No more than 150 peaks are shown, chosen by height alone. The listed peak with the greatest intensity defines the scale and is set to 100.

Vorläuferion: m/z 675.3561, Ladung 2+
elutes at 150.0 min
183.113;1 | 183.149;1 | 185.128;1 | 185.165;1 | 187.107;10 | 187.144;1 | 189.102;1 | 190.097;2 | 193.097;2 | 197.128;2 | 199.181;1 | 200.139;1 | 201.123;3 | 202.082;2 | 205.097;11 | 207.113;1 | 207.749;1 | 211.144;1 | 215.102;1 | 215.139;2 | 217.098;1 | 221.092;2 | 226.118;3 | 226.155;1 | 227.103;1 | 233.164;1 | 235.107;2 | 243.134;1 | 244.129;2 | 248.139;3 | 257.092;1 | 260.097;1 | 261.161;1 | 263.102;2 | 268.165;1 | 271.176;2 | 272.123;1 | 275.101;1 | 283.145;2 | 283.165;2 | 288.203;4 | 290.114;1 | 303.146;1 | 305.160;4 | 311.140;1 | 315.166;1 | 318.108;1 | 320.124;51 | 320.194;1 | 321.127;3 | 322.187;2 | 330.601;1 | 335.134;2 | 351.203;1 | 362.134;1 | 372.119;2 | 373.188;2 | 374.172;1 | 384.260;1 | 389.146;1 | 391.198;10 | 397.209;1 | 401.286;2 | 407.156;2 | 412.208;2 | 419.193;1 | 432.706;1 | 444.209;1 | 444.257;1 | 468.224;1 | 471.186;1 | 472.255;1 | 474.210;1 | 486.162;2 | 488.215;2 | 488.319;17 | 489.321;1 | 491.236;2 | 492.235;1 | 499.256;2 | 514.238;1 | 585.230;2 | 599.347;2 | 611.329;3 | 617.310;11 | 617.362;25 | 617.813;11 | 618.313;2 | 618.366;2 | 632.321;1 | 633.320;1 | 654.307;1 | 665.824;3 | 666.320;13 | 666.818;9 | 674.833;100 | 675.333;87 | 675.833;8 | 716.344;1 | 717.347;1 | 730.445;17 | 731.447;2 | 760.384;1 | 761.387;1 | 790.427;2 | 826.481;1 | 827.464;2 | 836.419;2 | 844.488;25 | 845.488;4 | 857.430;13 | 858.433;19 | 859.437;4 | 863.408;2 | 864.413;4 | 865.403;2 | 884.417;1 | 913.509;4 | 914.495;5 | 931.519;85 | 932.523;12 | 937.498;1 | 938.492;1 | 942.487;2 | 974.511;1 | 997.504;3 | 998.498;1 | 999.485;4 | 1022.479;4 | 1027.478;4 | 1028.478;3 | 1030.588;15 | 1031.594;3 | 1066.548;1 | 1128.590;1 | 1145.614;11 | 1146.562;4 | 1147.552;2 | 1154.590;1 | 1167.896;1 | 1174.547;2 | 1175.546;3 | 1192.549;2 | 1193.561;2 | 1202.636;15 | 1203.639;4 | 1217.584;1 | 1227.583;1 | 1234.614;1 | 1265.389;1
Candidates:
* FGDVSNLESLLR, probability 99%
Chemical formula: C59H96N16O20
Precursor error: -0.8 ppm
Protein's organism: Chlorobaculum tepidum
Precursor neutral mass: 1348.698 Da
Ions assigned:
- 183.11: internal-SL-H2O
- 187.11: internal-VS
- 201.12: internal-SL
- 202.08: internal-SN
- 205.10: b2
- 215.10: internal-DV
- 215.14: internal-LE-CO
- 243.13: internal-LE
- 271.18: y2-NH3
- 272.12: internal-GDV
- 288.20: y2
- 315.17: internal-SNL
- 320.12: b3
- 321.13: b3 isotope
- 384.26: y3-NH3
- 391.20: a4
- 401.29: y3
- 419.19: b4
- 444.21: internal-SNLE
- 488.22: b5-H2O
- 488.32: y4
- 489.32: y4 isotope
- 599.35: y5-H2O
- 617.36: y5
- 618.37: y5 isotope
- 730.45: y6
- 731.45: y6 isotope
- 826.48: y7-H2O
- 827.46: y7-NH3
- 844.49: y7
- 845.49: y7 isotope
- 913.51: y8-H2O
- 914.50: y8-NH3
- 931.52: y8
- 932.52: y8 isotope
- 1030.59: y9
- 1031.59: y9 isotope
- 1128.59: y10-NH3
- 1145.61: y10
- 1202.64: y11
- 1203.64: y11 isotope

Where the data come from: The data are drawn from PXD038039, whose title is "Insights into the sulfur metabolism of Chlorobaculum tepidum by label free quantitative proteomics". Derived from Chlorobaculum tepidum TLS. The digestion used trypsin. The data were collected using HCD fragmentation.